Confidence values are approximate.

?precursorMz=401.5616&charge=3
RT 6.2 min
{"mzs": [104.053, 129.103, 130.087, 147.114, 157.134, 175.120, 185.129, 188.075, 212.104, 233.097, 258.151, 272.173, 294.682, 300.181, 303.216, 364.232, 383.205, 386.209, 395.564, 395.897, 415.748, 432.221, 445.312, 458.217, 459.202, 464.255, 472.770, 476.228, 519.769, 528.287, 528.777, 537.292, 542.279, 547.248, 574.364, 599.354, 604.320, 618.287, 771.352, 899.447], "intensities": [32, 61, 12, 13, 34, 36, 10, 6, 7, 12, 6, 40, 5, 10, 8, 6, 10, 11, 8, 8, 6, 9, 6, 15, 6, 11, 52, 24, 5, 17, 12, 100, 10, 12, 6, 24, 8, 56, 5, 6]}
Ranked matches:
#1 RTW[Dioxidation]KPNLQK (85%)
PTMs: dioxidation on W3 | Matched intensity: 30% | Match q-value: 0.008 | Organism: Acididesulfobacillus acetoxydans
Peak labels:
y1-18 129.103
y1-17 130.087
y1 147.114
b2 258.151
y5(2+) 300.181
y6(2+) 364.232
precursor-18(3+) 395.564
precursor-18(3+)+i 395.897
b3-18 458.217
b3-17 459.202
b3 476.228
b8-18(2+) 519.769
b8(2+) 528.777
y5 599.354
b4 604.320

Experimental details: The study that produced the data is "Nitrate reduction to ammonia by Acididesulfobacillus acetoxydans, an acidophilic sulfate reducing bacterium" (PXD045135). Derived from Acididesulfobacillus acetoxydans. Experimental condition: strain: DSM 29876; material: cells; medium: anoxic basal medium with glycerol and yeast extract; time: mid-exponential phase; treatment: sulfate as electron acceptor (20 mM sulfate). The digest was prepared with trypsin. Fragment spectra were generated by HCD and measured on Orbitrap Exploris 480.